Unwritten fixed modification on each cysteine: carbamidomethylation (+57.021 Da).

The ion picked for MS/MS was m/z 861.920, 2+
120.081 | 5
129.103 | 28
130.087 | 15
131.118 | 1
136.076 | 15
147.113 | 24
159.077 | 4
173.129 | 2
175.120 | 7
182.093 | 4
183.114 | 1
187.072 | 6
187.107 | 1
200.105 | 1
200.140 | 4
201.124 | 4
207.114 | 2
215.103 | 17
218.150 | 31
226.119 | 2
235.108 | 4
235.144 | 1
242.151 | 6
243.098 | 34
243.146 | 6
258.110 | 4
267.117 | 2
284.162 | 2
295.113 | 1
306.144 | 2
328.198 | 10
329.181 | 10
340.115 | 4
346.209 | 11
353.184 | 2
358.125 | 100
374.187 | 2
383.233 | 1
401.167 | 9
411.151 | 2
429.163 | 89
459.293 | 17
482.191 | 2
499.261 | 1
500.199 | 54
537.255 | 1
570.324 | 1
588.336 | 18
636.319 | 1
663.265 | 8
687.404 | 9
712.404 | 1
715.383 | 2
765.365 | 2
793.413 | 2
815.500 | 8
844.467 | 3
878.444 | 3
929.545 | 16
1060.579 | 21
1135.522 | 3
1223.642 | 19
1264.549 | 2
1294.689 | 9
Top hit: [Formyl]-DVDAAYMNKVELQAK (fairly high, 90%)
Modifications: formylation on the N-terminus
Molecular formula: C74H119N19O26S
Calculated monoisotopic mass: 1721.8294 Da
Share of listed intensity explained: 93%
Bonds covered: 13 of 14
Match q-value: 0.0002
Precursor neutral mass: 1721.825 Da
Assigned peaks:
120.081 | 5 <?>
129.103 | 28 <y1-H2O>
130.087 | 15 <y1-NH3>
131.118 | 1 <?>
136.076 | 15 <imm. Y>
147.113 | 24 <y1>
159.077 | 4 <internal DA-CO>
173.129 | 2 <?>
175.120 | 7 <?>
182.093 | 4 <?>
183.114 | 1 <?>
187.072 | 6 <internal DA>
187.107 | 1 <?>
200.105 | 1 <internal QA>
200.140 | 4 <y2-H2O>
201.124 | 4 <y2-NH3>
207.114 | 2 <internal AY-CO>
215.103 | 17 <a2>
218.150 | 31 <y2>
226.119 | 2 <?>
235.108 | 4 <internal AY>
235.144 | 1 <?>
242.151 | 6 <internal LQ>
243.098 | 34 <b2>
243.146 | 6 <internal NK>
258.110 | 4 <internal DAA>
267.117 | 2 <internal YM-CO>
284.162 | 2 <?>
295.113 | 1 <internal YM>
306.144 | 2 <internal AAY>
328.198 | 10 <y3-H2O>
329.181 | 10 <y3-NH3>
340.115 | 4 <b3-H2O>
346.209 | 11 <y3>
353.184 | 2 <?>
358.125 | 100 <b3>
374.187 | 2 <internal MNK>
383.233 | 1 <?>
401.167 | 9 <a4>
411.151 | 2 <b4-H2O>
429.163 | 89 <b4>
459.293 | 17 <y4>
482.191 | 2 <b5-H2O>
499.261 | 1 <?>
500.199 | 54 <b5>
537.255 | 1 <?>
570.324 | 1 <y5-H2O>
588.336 | 18 <y5>
636.319 | 1 <?>
663.265 | 8 <b6>
687.404 | 9 <y6>
712.404 | 1 <?>
715.383 | 2 <?>
765.365 | 2 <?>
793.413 | 2 <?>
815.500 | 8 <y7>
844.467 | 3 <?>
878.444 | 3 <?>
929.545 | 16 <y8>
1060.579 | 21 <y9>
1135.522 | 3 <?>
1223.642 | 19 <y10>
1264.549 | 2 <b11>
1294.689 | 9 <y11>

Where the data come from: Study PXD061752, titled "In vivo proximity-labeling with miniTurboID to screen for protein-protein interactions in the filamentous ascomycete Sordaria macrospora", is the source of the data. The biological material was derived from Sordaria macrospora. Conditions of this sample: material: mycelium, biotin affinity-enriched proteins; medium: Biomalt maize medium. Protease used: trypsin. The mass spectrometer used for acquisition was Q Exactive HF. Charge deconvolution was applied to those fragments whose charge was readable.